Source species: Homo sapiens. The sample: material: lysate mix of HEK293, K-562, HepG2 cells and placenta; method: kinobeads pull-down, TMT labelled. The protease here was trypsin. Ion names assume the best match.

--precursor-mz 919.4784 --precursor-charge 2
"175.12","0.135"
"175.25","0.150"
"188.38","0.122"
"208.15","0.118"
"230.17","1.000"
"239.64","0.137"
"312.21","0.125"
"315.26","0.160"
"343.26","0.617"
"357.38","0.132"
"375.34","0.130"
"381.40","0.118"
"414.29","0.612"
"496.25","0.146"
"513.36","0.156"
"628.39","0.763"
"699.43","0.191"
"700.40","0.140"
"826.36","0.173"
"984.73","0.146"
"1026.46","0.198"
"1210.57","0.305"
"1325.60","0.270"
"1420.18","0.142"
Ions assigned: 175.12 y1, 496.25 y4, 826.36 y8, 1026.46 y10, 1210.57 y12, 1325.60 y13, 343.26 b1, 414.29 b2, 513.36 b3, 628.39 b4, 699.43 b5, 315.26 a1, 230.17 whole tag
Possible identities:
- [+229.1629]-LAVDALAEGGSEAYSR (prob. 99%)
Modifications: a TMT 6/10/11-plex tag on the N-terminus
Chemical formula: C76[13C]4H129N20[15N]O28
Mass error: +0.1 ppm
Matched intensity: 76%
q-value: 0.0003
Neutral mass: 1836.942 Da
Residues whose order the peaks leave open: A7-E8, G9-E12, A13-S15